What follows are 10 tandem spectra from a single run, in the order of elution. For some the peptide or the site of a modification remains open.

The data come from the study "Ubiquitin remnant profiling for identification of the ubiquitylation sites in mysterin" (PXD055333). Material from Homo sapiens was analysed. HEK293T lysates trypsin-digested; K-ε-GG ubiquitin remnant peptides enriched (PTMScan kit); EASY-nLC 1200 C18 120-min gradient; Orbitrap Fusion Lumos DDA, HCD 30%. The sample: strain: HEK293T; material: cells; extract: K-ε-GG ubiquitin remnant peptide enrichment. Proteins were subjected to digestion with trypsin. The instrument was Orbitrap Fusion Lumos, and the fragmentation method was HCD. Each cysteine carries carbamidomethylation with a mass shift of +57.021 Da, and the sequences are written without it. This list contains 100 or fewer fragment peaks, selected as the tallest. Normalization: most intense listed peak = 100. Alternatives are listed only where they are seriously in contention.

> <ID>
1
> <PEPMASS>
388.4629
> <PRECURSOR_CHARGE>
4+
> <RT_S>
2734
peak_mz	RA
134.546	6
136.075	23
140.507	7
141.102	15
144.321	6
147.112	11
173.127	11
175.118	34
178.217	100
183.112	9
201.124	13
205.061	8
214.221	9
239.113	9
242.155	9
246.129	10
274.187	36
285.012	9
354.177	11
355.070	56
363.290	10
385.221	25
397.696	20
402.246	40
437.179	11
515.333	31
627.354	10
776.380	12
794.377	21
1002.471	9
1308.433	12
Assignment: K[+114.0429]PHTESLELQVR
Est. probability: 0.99
Chemical formula: C66H111N21O22
Monoisotopic mass: 1549.8213 Da
Precursor mass error: +0.8 ppm
Protein match: Extended synaptotagmin-1 (ESYT1, Q9BSJ8)
Protein positions: 855-866
Measured neutral mass: 1549.822 Da
Peak assignments: 175.118 y1 +R | 274.187 y2 +V | 402.246 y3 +Q | 515.333 y4 +L | 354.177 b5^2+ | 794.377 b6 +S | 397.696 b6^2+ | 385.221 y3-NH3 | 627.354 y5-NH3 | 776.380 b6-H2O | 173.127 internal-SL-CO | 183.112 internal-SL-H2O | 201.124 internal-SL | 239.113 internal-HT

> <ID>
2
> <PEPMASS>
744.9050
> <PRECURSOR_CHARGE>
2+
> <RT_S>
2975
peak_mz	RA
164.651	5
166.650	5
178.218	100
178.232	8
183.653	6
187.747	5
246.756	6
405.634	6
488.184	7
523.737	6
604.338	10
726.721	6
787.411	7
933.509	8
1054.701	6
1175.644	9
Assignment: IAELESK[+114.0429]TNTLR
Est. probability: 0.90
Chemical formula: C62H109N19O23
Monoisotopic mass: 1487.7944 Da
Precursor mass error: +0.7 ppm
Protein match: Centrosomal protein of 55 kDa (CEP55, Q53EZ4)
Protein positions: 139-150
Measured neutral mass: 1487.795 Da
Peak assignments: 604.338 y5 | 933.509 y7 +SK[+114.0429] | 1175.644 y9 +LE

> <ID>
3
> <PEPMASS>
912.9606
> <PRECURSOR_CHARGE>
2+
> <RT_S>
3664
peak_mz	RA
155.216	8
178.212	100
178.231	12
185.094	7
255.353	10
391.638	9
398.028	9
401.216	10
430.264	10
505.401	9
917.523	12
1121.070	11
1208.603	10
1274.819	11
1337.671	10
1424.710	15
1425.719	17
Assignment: SAK[+114.0429]SEYQWITSPSVK
Est. probability: 0.90
Chemical formula: C81H125N21O27
Monoisotopic mass: 1823.9054 Da
Precursor mass error: +0.7 ppm
Protein match: Centrosomal protein of 78 kDa (CEP78, Q5JTW2)
Protein positions: 315-329
Measured neutral mass: 1823.907 Da
Peak assignments: 430.264 y4 | 917.523 y8 | 1337.671 y11 +EYQ | 1424.710 y12 +S | 401.216 b3 +SAK[+114.0429] | 1425.719 y12 isotope

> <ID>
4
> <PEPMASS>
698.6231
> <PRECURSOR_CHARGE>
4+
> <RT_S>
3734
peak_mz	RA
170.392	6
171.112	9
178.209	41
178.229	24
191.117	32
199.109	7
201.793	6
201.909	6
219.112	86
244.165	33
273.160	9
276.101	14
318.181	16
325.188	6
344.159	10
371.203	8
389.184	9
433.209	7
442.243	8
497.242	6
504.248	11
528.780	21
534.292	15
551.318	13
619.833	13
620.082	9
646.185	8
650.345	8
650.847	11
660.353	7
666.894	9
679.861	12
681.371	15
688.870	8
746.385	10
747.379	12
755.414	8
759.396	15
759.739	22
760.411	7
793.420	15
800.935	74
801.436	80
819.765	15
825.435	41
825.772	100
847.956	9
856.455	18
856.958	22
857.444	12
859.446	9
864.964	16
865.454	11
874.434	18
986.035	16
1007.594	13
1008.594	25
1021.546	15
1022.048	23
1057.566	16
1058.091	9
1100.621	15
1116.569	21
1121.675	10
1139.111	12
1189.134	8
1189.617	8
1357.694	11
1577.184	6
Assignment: FAVPTYAAK[+114.0429]QPQQFPSRPPPPQPK
Est. probability: 0.90
Chemical formula: C130H195N35O34
Monoisotopic mass: 2790.4606 Da
Precursor mass error: +1.0 ppm
Protein match: Disintegrin and metalloproteinase domain-containing protein 9 (ADAM9, Q13443)
Protein positions: 773-796
Measured neutral mass: 2790.463 Da
Peak assignments: 244.165 y2 +PK | 1100.621 y10 | 800.935 y14^2+ | 534.292 y14^3+ | 864.964 y15^2+ +Q | 986.035 y16^2+ +K[+114.0429] | 1021.546 y17^2+ +A | 681.371 y17^3+ | 759.396 y19^3+ +YA | 1189.134 y20^2+ +T | 825.435 y21^3+ +P | 219.112 b2 +FA | 318.181 b3 +V | 679.861 y12-NH3^2+ | 856.455 y15-NH3^2+ | 191.117 a2 | 433.209 internal-PTYA | 442.243 internal-AK[+114.0429]Q | 504.248 internal-PTYAA | 746.385 internal-PTYAAK[+114.0429] | 801.436 y14^2+ isotope | 825.772 y21^3+ isotope | 856.958 y15-NH3^2+ isotope | 1022.048 y17^2+ isotope

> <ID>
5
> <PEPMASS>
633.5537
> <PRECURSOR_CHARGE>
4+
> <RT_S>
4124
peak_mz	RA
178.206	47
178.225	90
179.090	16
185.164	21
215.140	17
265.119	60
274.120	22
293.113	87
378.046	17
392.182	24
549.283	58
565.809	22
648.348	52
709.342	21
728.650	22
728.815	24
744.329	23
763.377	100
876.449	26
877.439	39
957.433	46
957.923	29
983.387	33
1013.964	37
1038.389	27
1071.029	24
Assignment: YEVLLCVQDHDDPAIDVCK[+114.0429]K
Est. probability: 0.95
Chemical formula: C108H171N29O37S2
Monoisotopic mass: 2530.1832 Da
Precursor mass error: +1.0 ppm
Protein match: Ceramide glucosyltransferase (UGCG, Q16739)
Protein positions: 81-100
Measured neutral mass: 2530.186 Da
Peak assignments: 549.283 y3 +CK[+114.0429]K | 648.348 y4 +V | 763.377 y5 +D | 876.449 y6 +I | 957.433 y15^2+ | 1013.964 y16^2+ +L | 293.113 b2 +YE | 392.182 b3 +V | 877.439 b7 | 744.329 b12^2+ | 265.119 a2 | 274.120 internal-LC

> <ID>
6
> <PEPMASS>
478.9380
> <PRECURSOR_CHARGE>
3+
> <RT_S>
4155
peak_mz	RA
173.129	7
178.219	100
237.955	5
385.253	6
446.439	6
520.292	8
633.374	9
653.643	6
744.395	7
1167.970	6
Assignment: TSLSALTQLMK[+114.0429]K
Est. probability: 0.55
Measured neutral mass: 1433.792 Da
Peak assignments: 520.292 y3 +MK[+114.0429]K | 633.374 y4 +L | 744.395 y5-NH3

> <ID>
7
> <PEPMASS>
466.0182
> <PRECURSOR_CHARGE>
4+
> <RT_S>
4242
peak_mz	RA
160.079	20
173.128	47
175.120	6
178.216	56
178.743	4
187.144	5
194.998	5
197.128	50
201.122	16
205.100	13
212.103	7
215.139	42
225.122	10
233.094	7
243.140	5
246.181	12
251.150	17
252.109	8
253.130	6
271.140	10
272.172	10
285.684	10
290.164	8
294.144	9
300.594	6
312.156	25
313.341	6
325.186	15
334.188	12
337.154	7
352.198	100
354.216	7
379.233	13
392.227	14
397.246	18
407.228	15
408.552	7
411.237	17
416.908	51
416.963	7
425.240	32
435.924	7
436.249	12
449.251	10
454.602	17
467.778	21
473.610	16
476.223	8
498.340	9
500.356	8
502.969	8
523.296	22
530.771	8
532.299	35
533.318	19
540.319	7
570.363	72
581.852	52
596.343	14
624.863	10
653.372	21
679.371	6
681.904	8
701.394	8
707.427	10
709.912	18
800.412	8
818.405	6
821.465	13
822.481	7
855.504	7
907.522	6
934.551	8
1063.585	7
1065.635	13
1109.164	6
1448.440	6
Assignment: EISLLK[+114.0429]ELNHPNIVK
Est. probability: 0.99
Chemical formula: C83H141N23O25
Monoisotopic mass: 1860.0469 Da
Precursor mass error: -1.7 ppm
Protein match: Cyclin-dependent kinase 2 (CDK2, P24941)
Protein positions: 51-65
Measured neutral mass: 1860.044 Da
Peak assignments: 246.181 y2 +VK | 570.363 y5 +PNI | 285.684 y5^2+ | 707.427 y6 +H | 354.216 y6^2+ | 821.465 y7 +N | 411.237 y7^2+ | 934.551 y8 +L | 467.778 y8^2+ | 1063.585 y9 +E | 532.299 y9^2+ | 653.372 y10^2+ +K[+114.0429] | 709.912 y11^2+ +L | 473.610 y11^3+ | 540.319 y13^3+ +SL | 523.296 y9-H2O^2+ | 701.394 y11-NH3^2+ | 225.122 b2-H2O | 312.156 b3-H2O | 425.240 b4-H2O | 215.139 a2 | 325.186 internal-PNI

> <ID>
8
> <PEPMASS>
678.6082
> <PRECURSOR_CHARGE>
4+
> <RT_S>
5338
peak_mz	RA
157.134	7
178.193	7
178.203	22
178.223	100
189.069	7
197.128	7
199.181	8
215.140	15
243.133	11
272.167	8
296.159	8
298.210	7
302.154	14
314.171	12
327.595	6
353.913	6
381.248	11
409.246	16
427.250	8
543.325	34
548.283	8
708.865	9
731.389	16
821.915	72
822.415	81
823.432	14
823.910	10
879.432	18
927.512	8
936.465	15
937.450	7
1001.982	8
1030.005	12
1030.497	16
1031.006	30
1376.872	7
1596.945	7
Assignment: ELAILLGMLDPAEKDEK[+114.0429]GMPVTAR
Est. probability: 0.55
Close rivals: ELAILLGMLDPAEK[+114.0429]DEKGMPVTAR (confidence 0.35)
Protein match: Peroxiredoxin-6 (PRDX6, P30041)
Protein positions: 109-132
Measured neutral mass: 2710.404 Da
Peak assignments under the best match: 543.325 y5 | 272.167 y5^2+ | 731.389 y7 +GM | 821.915 y14^2+ | 548.283 y14^3+ | 879.432 y15^2+ +D | 1030.005 y18^2+ +GML | 243.133 b2 +EL | 314.171 b3 +A | 427.250 b4 +I | 296.159 b3-H2O | 409.246 b4-H2O | 215.140 a2 | 302.154 internal-LGM | 822.415 y14^2+ isotope

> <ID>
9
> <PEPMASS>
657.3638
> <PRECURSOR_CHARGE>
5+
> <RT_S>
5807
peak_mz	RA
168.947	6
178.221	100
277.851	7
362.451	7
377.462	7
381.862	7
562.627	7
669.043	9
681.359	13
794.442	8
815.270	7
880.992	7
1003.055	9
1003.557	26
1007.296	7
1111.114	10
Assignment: TQAPPSVILGVTNPFFAK[+114.0429]TLQHWPHIIR
Est. probability: 0.60
Measured neutral mass: 3281.783 Da
Peak assignments: 880.992 y13^2+ | 1003.055 y15^2+ +PF | 669.043 y15^3+ | 681.359 b7 | 794.442 b8 +I

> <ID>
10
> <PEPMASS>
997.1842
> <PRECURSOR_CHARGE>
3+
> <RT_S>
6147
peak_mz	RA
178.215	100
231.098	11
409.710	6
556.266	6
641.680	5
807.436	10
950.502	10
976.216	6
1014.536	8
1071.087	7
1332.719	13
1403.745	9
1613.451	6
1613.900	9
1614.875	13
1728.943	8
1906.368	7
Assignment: TEETLFEIQGIDPIASAIQNLK[+114.0429]TTDK
Est. probability: 0.60
Measured neutral mass: 2988.531 Da
Peak assignments: 1332.719 y11 | 1403.745 y12 +A | 1613.900 y14 +PI | 807.436 y14^2+ | 1728.943 y15 +D | 231.098 b2 +TE | 556.266 b5-H2O